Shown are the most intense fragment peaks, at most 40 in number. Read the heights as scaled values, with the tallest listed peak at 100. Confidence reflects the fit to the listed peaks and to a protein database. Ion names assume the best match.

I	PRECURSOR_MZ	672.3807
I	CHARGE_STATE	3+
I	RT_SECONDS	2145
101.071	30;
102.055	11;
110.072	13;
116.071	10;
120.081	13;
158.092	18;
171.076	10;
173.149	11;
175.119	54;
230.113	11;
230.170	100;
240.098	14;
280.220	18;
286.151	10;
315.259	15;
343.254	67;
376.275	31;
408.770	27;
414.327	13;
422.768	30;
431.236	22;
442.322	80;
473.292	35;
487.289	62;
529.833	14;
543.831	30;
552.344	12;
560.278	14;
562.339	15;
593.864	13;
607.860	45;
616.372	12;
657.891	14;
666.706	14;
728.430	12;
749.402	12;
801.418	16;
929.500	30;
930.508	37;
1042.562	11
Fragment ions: 230.170 [whole tag]; 487.289 [b4^2]; 175.119 [y1]; 607.860 [b6^2]; 422.768 [b3^2]; 101.071 [immonium Q]; 543.831 [b5^2]; 431.236 [y3]; 158.092 [y1-NH3]; 801.418 [y6]; 560.278 [y4]; 666.706 [precursor-NH3^3]; 728.430 [b8^2]; 1042.562 [y8]; 102.055 [immonium E]; 286.151 [y2-NH3]
Best candidate: [TMT6plex]-K[TMT6plex]QEELQQLEQQR, high, 99%
Elemental formula: C80[13C]8H149N23[15N]2O28 | Calculated monoisotopic mass: 2014.1213 Da | Mass error: -0.5 ppm | Matched intensity: 48% | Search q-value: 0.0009 | Organism: Homo sapiens | Order taken from the database: K1-E3, Q7-L8

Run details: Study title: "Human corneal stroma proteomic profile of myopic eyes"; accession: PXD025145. The sample was prepared from Homo sapiens. Lenticule stroma pooled, SDT lysis, FASP trypsin digestion, TMT labelling (6 channels), high-pH reversed-phase fractionation; nano-LC C18, Q Exactive positive mode, data-dependent top-10 HCD. Cleaved with trypsin. Instrument used: Q Exactive. Fragmentation used: HCD.